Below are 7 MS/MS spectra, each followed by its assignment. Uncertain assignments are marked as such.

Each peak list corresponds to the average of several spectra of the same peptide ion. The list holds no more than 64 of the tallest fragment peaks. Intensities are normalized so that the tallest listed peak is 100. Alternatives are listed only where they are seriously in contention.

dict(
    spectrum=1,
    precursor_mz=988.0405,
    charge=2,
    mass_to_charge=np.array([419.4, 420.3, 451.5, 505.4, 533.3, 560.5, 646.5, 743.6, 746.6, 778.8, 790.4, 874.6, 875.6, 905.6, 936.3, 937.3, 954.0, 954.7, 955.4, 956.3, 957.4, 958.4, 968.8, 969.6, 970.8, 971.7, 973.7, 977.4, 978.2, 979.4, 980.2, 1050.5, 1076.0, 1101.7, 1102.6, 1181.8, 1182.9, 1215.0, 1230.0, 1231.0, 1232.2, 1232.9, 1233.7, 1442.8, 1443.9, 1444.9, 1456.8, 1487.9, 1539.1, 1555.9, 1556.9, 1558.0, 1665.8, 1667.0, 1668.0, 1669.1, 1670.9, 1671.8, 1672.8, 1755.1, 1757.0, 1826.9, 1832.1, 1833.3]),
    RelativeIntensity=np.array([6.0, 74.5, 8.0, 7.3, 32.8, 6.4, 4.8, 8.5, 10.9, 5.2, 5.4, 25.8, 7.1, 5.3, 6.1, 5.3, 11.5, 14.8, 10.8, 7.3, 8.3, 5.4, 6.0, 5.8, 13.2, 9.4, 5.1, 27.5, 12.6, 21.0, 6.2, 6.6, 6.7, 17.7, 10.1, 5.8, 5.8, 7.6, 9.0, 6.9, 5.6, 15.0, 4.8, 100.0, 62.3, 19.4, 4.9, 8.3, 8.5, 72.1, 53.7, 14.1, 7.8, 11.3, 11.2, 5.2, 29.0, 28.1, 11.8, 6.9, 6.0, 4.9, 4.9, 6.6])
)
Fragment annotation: b1 420.3, a2 505.4, b2 533.3, y5 560.5, b4 743.6, y6 746.6, y13++ 778.8, b5 or y7 874.6, prec-H2O++ 979.4, b7 or y9 1101.7, y12 1442.8, y12 13C 1443.9, y13 1555.9, y13 13C 1556.9
Peptide call: (itraq8)-DLPLMINQWANVTR (confident, 99%)
Modified residues: an iTRAQ 8-plex tag on the N-terminus
Chemical formula: C81[13C]7H143N24[15N]O24S
Stretches of unproven order: P3-L4, M5-Q8, A10-R14

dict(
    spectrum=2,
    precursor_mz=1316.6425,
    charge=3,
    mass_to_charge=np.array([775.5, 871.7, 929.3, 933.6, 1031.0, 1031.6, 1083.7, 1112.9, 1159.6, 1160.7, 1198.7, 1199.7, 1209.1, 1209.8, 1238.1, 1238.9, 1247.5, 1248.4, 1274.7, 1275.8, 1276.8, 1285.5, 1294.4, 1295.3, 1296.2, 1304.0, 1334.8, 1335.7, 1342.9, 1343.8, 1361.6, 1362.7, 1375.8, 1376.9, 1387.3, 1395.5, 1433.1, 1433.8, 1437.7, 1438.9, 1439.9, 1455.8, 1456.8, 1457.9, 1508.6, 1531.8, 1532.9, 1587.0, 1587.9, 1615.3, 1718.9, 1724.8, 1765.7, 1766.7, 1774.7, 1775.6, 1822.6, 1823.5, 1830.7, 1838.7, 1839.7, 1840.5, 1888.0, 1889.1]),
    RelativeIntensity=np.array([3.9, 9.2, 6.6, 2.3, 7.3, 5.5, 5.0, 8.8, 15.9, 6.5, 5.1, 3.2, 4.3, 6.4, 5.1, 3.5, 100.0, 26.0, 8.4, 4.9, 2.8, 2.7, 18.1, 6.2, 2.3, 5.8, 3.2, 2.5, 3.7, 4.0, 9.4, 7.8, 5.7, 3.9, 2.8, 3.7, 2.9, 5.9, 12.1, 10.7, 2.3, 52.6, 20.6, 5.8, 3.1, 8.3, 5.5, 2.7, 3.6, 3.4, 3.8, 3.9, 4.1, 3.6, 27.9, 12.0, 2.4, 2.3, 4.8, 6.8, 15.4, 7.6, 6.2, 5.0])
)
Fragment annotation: y7 775.5, y17++ 871.7, y9 933.6, y20++ 1031.0, b7 1083.7, y21++ 1112.9, y11 1159.6, y11 13C 1160.7, b20++ 1209.1, y24++ 1247.5, y12 1274.7, y12 13C 1275.8, b22++ 1294.4, y13 1361.6, y13 13C 1362.7, y27++ 1375.8, y28++ 1433.1, b11-H2O 1437.7, b11-H2O 13C 1438.9, b11 1455.8, b11 13C 1456.8, y15 1531.8, y15 13C 1532.9, b32++ 1774.7, b15 1888.0, b15 13C 1889.1
Peptide call: (itraq8)-SQSLSYLDGSLPGDYGFDPLGLSDPEGTGGFIEPR (fairly confident, 90%)
Modified residues: an iTRAQ 8-plex tag on the N-terminus
Chemical formula: C169[13C]7H263N42[15N]O60
Stretches of unproven order: S1-L7, G9-L11, P12-D14, G16-D18, P19-L20, G21-L22, P25-E26, G27-T28, G29-I32, E33-R35

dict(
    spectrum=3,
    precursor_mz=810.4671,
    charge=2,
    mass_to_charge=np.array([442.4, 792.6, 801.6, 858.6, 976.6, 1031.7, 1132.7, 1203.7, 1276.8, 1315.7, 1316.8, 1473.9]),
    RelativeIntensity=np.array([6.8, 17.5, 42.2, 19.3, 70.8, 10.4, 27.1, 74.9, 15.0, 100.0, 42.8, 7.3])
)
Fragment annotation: y4-H2O 442.4, prec-H2O++ 801.6, y8 858.6, b7 976.6, a9 1132.7
Peptide call: (itraq8)-IATTAVDIADVAR (tentative, 60%)

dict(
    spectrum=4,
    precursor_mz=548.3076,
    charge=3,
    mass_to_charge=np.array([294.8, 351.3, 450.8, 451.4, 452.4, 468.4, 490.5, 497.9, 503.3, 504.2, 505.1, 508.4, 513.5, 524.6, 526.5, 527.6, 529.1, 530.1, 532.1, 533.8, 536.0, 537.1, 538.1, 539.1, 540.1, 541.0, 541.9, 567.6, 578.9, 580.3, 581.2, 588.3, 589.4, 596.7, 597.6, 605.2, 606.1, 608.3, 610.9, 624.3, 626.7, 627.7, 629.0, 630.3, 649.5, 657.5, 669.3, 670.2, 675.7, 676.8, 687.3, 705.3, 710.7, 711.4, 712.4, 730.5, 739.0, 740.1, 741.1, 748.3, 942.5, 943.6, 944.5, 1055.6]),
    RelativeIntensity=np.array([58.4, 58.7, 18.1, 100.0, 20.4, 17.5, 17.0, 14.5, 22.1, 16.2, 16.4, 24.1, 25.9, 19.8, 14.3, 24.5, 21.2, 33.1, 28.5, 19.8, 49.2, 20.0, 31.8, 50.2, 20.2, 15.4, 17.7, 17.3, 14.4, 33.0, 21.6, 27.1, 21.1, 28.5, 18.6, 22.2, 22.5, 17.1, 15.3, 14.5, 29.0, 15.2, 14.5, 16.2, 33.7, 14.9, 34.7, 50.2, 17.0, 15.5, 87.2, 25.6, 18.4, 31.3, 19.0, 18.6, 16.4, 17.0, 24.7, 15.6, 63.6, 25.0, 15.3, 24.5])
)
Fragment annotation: y2++ 294.8, y3++ 351.3, y1 451.4, y1 13C 452.4, b1 468.4, y6++ 539.1, y2 or y7++ 588.3, b5 942.5, b5 13C 943.6, b6 1055.6
Peptide call: (itraq8)-YVMEDIHK(itraq8) (fairly confident, 95%)
Modified residues: an iTRAQ 8-plex tag on the N-terminus and an iTRAQ 8-plex tag on K8
Chemical formula: C60[13C]14H119N17[15N]2O20S
Stretches of unproven order: M3-D5

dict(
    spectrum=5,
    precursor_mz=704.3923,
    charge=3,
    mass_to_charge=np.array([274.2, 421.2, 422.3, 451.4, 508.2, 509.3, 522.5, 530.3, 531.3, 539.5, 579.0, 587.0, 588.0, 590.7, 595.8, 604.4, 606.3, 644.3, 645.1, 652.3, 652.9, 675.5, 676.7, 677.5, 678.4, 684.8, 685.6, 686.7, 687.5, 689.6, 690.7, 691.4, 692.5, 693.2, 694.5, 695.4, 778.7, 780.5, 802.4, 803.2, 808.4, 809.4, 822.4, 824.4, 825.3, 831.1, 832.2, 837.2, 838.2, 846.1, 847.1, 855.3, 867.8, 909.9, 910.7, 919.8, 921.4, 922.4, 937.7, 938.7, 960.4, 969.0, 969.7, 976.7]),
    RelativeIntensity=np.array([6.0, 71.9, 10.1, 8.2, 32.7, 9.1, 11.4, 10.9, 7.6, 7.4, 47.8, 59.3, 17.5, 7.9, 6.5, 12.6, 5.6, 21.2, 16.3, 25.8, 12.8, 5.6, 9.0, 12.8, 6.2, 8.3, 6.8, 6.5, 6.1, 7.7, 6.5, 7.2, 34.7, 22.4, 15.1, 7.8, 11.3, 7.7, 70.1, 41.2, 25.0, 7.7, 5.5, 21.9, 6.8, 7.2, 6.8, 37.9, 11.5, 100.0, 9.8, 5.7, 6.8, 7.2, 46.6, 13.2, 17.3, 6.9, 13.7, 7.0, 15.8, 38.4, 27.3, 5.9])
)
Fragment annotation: y2 274.2, y3 421.2, y3 13C 422.3, y4 508.2, y4 13C 509.3, b8-H2O++ 522.5, b9-H2O++ 579.0, b3 606.3, b10++ 644.3, b11-H2O++ 692.5, b12++ 802.4, y6 824.4, y6 13C 825.3, b13-H2O++ 837.2, b13++ 846.1, b14-H2O++ 910.7, b14++ 919.8, y7 937.7, y7 13C 938.7, b7 960.4, b15++ 969.0
Peptide call: (itraq8)-GMLTGPVTILNW(ox)SFVR (leaning, 65%); alternatively (itraq8)-GM(ox)LTGPVTILNWSFVR (doubtful, 25%)

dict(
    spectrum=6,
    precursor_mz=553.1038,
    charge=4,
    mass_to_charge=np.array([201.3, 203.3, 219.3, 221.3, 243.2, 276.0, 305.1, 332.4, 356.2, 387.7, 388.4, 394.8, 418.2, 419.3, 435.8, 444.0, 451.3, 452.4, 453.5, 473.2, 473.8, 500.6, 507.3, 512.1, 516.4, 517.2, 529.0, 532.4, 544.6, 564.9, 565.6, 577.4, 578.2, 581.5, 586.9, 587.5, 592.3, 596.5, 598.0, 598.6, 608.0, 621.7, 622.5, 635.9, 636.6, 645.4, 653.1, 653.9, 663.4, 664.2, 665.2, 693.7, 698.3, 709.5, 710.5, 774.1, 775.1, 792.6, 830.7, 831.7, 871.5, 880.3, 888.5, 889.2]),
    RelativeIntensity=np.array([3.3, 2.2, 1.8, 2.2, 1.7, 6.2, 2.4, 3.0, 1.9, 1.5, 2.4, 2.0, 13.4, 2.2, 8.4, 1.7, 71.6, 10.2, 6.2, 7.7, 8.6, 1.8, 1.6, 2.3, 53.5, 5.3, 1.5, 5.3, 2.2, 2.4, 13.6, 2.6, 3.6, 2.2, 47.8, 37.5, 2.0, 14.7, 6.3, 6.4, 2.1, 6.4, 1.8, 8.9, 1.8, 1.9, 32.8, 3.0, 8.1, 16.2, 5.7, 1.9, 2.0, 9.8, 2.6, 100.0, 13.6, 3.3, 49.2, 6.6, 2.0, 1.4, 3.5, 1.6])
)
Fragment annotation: b1 418.2, b1 13C 419.3, y1 451.3, y1 13C 452.4, y7-H2O++ or y9+++ 565.6, b5-H2O++ 587.5, b5++ 596.5, b6++ 653.1, y3 663.4, b7++ 709.5, b8++ 774.1, y4 792.6, b9++ 830.7
Peptide call: (itraq8)-IPDK(itraq8)EILEIVK(itraq8) (confident, 99%)
Modified residues: an iTRAQ 8-plex tag on the N-terminus, an iTRAQ 8-plex tag on K4 and an iTRAQ 8-plex tag on K11
Chemical formula: C81[13C]21H177N22[15N]3O27
Stretches of unproven order: P2-E5

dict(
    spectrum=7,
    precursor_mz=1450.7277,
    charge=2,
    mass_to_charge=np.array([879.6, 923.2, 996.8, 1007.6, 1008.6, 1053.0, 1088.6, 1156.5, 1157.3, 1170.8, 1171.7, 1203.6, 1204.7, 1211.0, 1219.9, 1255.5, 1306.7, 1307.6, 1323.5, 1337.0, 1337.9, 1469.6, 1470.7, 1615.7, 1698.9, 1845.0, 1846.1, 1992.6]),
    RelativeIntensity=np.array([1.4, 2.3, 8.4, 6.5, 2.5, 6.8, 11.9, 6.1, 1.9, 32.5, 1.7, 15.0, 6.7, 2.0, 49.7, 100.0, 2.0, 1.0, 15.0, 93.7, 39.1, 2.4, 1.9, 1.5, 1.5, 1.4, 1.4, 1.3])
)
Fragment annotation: b13++ 923.2, b14++ 996.8, b5 1007.6, b5 13C 1008.6, b15++ 1053.0, b16++ 1088.6, b7 1203.6, b7 13C 1204.7, b18++ 1219.9, b19++ 1255.5, b20++ 1337.0, b10-NH3 1469.6, b10-NH3 13C 1470.7, b11 1615.7, b12-H2O 1698.9, b13 1845.0, b13 13C 1846.1
Peptide call: (itraq8)-C(cam)YHIEPVPGEETQFIAYVAYPL (fairly confident, 90%)
Modified residues: an iTRAQ 8-plex tag on the N-terminus and carbamidomethylation on C1
Chemical formula: C129[13C]7H198N29[15N]O38S
Stretches of unproven order: C1-E5, P6-V7, P8-E11, T12-Q13, Y17-V18, P21-L22

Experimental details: Sample organism: Arabidopsis thaliana. Acquired with CID fragmentation. Expect fragment mass errors of up to 0.5 m/z.